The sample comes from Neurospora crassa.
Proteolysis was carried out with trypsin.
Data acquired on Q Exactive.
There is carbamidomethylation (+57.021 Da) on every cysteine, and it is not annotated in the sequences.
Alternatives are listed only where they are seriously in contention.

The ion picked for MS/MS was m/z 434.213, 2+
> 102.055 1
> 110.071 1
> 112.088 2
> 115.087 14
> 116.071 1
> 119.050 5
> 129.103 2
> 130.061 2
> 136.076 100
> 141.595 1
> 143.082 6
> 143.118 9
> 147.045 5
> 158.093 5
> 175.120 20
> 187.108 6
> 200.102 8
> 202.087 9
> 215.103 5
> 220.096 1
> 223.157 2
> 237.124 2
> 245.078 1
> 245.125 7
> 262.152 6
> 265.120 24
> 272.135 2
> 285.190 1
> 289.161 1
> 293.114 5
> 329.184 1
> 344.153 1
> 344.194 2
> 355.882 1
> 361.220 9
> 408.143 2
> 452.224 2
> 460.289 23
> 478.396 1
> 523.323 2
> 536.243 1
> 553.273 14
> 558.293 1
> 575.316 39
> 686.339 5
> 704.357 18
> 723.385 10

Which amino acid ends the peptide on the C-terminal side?
Arginine, R.

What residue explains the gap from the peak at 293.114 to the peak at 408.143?
Difference 115.029, in line with aspartate (D) (residue mass 115.027).

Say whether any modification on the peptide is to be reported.
The answer is no.

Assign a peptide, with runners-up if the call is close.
{"YEDVVSR": "99%"}

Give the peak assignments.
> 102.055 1 [immonium E]
> 110.071 1 [?]
> 112.088 2 [immonium R-NH3]
> 115.087 14 [?]
> 116.071 1 [?]
> 119.050 5 [?]
> 129.103 2 [?]
> 130.061 2 [?]
> 136.076 100 [immonium Y]
> 141.595 1 [?]
> 143.082 6 [?]
> 143.118 9 [?]
> 147.045 5 [?]
> 158.093 5 [y1-NH3]
> 175.120 20 [y1]
> 187.108 6 [int VS]
> 200.102 8 [?]
> 202.087 9 [?]
> 215.103 5 [int DV]
> 220.096 1 [?]
> 223.157 2 [?]
> 237.124 2 [?]
> 245.078 1 [int ED]
> 245.125 7 [y2-NH3]
> 262.152 6 [y2]
> 265.120 24 [a2]
> 272.135 2 [?]
> 285.190 1 [?]
> 289.161 1 [?]
> 293.114 5 [b2]
> 329.184 1 [?]
> 344.153 1 [?]
> 344.194 2 [y3-NH3]
> 355.882 1 [?]
> 361.220 9 [y3]
> 408.143 2 [b3]
> 452.224 2 [?]
> 460.289 23 [y4]
> 478.396 1 [?]
> 523.323 2 [?]
> 536.243 1 [?]
> 553.273 14 [?]
> 558.293 1 [y5-NH3]
> 575.316 39 [y5]
> 686.339 5 [?]
> 704.357 18 [y6]
> 723.385 10 [?]

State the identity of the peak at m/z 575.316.
The peak at m/z 575.316 is the ion y5, which here means the last 5 residues (DVVSR), charge 1+.

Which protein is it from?
Large ribosomal subunit protein uL13 (crp-46, Q9P720), residues 151 to 157; it is shared, with other genes numbering 1.

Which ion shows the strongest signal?
m/z 136.076 corresponds to immonium Y, i.e. the immonium ion of tyrosine.

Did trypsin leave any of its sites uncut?
No missed cleavages.